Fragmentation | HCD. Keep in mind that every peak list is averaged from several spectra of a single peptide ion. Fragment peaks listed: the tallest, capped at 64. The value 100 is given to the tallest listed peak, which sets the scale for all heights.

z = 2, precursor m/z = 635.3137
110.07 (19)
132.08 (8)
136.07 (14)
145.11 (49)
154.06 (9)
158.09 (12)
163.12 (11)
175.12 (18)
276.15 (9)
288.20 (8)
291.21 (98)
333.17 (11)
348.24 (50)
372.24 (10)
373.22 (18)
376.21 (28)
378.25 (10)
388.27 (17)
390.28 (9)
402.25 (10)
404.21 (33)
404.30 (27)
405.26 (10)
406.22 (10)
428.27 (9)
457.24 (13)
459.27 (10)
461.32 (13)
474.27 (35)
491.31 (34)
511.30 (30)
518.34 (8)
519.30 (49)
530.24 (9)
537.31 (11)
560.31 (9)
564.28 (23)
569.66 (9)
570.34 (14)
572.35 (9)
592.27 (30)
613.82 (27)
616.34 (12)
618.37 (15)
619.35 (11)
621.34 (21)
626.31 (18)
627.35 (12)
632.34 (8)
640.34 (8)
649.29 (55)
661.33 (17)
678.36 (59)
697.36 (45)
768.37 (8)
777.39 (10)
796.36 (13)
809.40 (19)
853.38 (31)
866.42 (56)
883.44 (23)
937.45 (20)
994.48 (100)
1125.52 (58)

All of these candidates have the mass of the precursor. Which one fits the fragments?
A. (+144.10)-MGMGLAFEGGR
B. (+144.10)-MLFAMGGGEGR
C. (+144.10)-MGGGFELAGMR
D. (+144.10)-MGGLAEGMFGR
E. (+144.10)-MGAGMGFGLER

E, peptide (+144.10)-MGAGMGFGLER. The number of matched b and y ions is 5 for A, 3 for B, 5 for C, 5 for D and 15 for E.

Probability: 99%
Matched peaks:
145.11	whole tag
158.09	y1-NH3
175.12	y1
276.15	b1
333.17	b2
376.21	a3
404.21	b3
457.24	y4-NH3
474.27	y4
564.28	a5
592.27	b5
621.34	y5
626.31	parent-H2O++
649.29	b6
661.33	y6-NH3
678.36	y6
768.37	a7
796.36	b7
809.40	y7
853.38	b8
866.42	y8
937.45	y9
994.48	y10